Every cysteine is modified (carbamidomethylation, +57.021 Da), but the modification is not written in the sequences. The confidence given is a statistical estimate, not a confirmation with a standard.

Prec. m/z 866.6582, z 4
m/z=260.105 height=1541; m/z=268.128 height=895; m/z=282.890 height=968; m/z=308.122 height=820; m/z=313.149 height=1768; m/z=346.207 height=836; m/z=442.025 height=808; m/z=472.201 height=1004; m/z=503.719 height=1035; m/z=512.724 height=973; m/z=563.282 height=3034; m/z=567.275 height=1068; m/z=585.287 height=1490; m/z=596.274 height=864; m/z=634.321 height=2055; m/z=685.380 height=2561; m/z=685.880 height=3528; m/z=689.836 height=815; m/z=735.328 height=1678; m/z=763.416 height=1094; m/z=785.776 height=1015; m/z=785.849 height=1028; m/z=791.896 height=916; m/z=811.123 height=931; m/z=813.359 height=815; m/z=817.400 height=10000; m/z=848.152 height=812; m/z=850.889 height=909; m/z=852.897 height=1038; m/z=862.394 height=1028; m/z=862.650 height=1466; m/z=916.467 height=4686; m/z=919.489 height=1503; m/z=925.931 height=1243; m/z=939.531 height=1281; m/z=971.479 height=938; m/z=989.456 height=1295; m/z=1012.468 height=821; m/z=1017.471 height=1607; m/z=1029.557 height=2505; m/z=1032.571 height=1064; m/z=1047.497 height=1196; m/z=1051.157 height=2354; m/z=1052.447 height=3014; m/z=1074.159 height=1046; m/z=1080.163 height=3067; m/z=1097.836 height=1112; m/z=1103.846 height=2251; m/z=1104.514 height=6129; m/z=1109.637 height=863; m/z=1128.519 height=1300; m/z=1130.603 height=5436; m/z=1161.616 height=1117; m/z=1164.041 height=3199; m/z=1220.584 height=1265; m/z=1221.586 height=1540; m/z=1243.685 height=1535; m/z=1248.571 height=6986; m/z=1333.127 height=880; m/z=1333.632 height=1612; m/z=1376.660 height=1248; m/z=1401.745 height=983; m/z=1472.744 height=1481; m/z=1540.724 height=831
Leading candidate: GPASTSNNASHIAYLESHSYKPVSTEEMEQAK
Match confidence: 0.90
Runners-up: n/a
Mods: none; Molecular formula: C147H227N41O54S; Protein's organism: Sparus aurata; Precursor neutral mass: 3462.604 Da; Order not fixed by the main ion series: G1-P2, S6-H11, Y14-E16, H18-Y20, P22-V23, S24-E26, E27-E29, Q30-K32
What each peak is: y11 (1248.571), y20(2+) (1164.041), y29(3+) (1080.163), y9 (1052.447), y28(3+) (1051.157), y30(3+) (1103.846), b4 (313.149), y6 (735.328), y27(3+) (1017.471), parent-NH3(4+) M+1 (862.650), y19(2+) (1128.519), y21(2+) (1220.584), y12 (1376.660), y16(2+) (925.931), b11-H2O(2+) (503.719), parent-NH3(4+) (862.394), b11(2+) (512.724), b17(2+) (850.889), b13-NH3(2+) (596.274), y3 (346.207)

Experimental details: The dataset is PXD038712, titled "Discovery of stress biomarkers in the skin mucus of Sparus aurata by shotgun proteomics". The biological material was derived from Sparus aurata. Conditions of this sample: material: skin mucus; treatment: hypoxia. The enzyme used for digestion was trypsin. Run on Q Exactive.